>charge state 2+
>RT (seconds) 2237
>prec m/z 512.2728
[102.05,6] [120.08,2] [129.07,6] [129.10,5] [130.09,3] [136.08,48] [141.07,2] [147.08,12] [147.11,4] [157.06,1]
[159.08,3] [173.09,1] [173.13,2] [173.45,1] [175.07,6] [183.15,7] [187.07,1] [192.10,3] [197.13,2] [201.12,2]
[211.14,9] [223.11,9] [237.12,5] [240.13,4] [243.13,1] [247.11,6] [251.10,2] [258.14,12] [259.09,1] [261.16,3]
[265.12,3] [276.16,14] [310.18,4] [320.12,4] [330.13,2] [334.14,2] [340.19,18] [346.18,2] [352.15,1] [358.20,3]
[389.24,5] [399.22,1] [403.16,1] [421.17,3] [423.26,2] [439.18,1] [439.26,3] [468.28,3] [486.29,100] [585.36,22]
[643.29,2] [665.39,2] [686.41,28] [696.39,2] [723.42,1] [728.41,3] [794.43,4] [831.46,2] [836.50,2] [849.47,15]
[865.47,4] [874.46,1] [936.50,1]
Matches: {"SSYTVPLEK": "confident, 99%"}
Modifications: none | Calculated monoisotopic mass: 1022.5284 Da | Error: +2.6 ppm | Matched intensity: 85% | Bonds covered: 8 of 8 | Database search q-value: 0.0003 | Source protein: Ataxin-2-like protein (ATXN2L, Q8WWM7) | Protein's organism: Homo sapiens | Order not fixed by the main ion series: none
Annotated peaks: 486.29: y_4+, 136.08: imm(Y), 686.41: y_6+, 585.36: y_5+, 340.19: internal-PLE, 849.47: y_7+, 276.16: y_2+, 147.08: a_2+, 258.14: y_2-H2O+, 211.14: internal-PL, 223.11: internal-SY-CO, 183.15: internal-PL-CO, 175.07: b_2+, 102.05: imm(E), 247.11: internal-YT-H2O, 129.10: y_1-H2O+, 389.24: y_3+, 237.12: internal-YT-CO, 147.11: y_1+, 320.12: b_3-H2O+, 468.28: y_4-H2O+, 421.17: b_4-H2O+, 265.12: internal-YT, 439.26: internal-VPLE, 130.09: y_1-NH3+, 831.46: y_7-H2O+, 334.14: internal-SYT-H2O, 173.13: internal-TV-CO, 201.12: internal-TV, 197.13: internal-VP, 251.10: internal-SY, 352.15: internal-SYT, 243.13: internal-LE, 157.06: b_2-H2O+, 439.18: b_4+, 936.50: y_8+

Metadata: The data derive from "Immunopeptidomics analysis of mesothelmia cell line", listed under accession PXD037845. Material from Homo sapiens was analysed. Enzyme field: none; sample not digested. The mass spectrometer used for acquisition was Orbitrap Fusion.